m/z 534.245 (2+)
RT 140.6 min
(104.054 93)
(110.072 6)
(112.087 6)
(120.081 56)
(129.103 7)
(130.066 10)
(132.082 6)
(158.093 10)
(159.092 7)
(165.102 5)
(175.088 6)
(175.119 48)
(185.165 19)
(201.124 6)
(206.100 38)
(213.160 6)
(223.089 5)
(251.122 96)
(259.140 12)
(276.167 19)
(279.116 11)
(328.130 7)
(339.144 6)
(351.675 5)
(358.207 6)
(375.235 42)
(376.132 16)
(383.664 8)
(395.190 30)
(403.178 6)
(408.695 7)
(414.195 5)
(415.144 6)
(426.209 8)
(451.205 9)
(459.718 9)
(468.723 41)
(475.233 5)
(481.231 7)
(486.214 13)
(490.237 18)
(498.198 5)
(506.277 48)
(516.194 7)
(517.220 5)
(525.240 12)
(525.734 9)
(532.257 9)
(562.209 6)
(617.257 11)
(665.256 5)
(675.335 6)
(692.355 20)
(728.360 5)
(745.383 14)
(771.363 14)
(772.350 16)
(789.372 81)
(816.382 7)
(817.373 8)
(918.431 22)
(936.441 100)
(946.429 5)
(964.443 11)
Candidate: MFN[-17.0265]WMVTR
Certainty: strong
Formula: C49H70N12O11S2 | Backbone bonds with an ion: 7 of 7 | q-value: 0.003 | Precursor neutral mass: 1066.475 Da | Order not shown by the fragments: none
Marked peaks: y7 = 936.441; a2 = 251.122; Imm-M = 104.054; y6 = 789.372; Imm-F = 120.081; y1 = 175.119; y4 = 506.277; y3 = 375.235; y7^2 = 468.723; y6^2 = 395.190; y7-H2O = 918.431; y5 = 692.355; y2 = 276.167; b3 = 376.132; y6-NH3 = 772.350; y6-H2O = 771.363; y2-NH3 = 259.140; precursor-H2O^2 = 525.240; b2 = 279.116; y1-NH3 = 158.093; precursor-NH3^2 = 525.734; y7-H2O^2 = 459.718; Imm-W = 159.092; Imm-R-NH3 = 112.087; int N[-17.0265]WM = 415.144; int VT = 201.124; b4 = 562.209; y3-NH3 = 358.207; y5-NH3 = 675.335

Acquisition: Species: Homo sapiens. Sample conditions: run type: pooled QC; method: Q Exactive HF-X, label-free data-dependent acquisition, unfractionated. The digestion used trypsin. Precursor fragmentation: HCD.